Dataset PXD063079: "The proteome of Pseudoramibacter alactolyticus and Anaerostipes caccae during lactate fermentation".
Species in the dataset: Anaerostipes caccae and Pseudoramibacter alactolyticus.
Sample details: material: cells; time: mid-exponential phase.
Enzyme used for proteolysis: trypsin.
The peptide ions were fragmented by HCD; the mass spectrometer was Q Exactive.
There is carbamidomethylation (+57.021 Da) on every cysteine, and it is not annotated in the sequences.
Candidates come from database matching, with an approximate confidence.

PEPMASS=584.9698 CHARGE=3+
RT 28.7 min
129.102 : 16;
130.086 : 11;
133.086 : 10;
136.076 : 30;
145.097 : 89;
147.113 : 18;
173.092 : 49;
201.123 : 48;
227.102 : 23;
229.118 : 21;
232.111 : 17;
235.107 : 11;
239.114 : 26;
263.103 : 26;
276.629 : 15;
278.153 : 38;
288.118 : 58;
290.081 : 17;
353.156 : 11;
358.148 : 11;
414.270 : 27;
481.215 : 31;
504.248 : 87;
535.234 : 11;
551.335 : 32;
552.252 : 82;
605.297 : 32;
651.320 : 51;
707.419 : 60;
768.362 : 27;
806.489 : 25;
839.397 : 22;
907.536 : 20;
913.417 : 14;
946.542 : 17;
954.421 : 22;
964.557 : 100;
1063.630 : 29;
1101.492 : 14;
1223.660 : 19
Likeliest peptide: TADIECVGTVGVHGPIK
Conf.: firm
Competing matches: none
PTMs: only the fixed ones
Calculated monoisotopic mass: 1751.8876 Da
Error: -0.0 ppm
Share of listed intensity explained: 52%
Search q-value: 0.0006
Protein match: LUD domain-containing protein (HMP0721_2472, E6MKD6)
Observed mass: 1751.888 Da
Matched peaks:
y1 147.113
y4 414.270
y5 551.335
y7 707.419
y8 806.489
y9 907.536
y10 964.557
y11 1063.630
y12 1223.660
b2 173.092
b3 288.118
y1-18 129.102
y1-17 130.086
y10-18 946.542
a2 145.097
internal TV 201.123
internal DI 229.118
internal EC 290.081
Probable co-eluting peptide: THNQAVFDAYTPEMK, charge 3, m/z 584.61; its peaks: b2 239.114, y2 278.153, b3 353.156, b4 481.215, y4 504.248, b5 552.252, y5 605.297, b6 651.320, y6 768.362, y7 839.397, b8 913.417, y8 954.421, y9 1101.492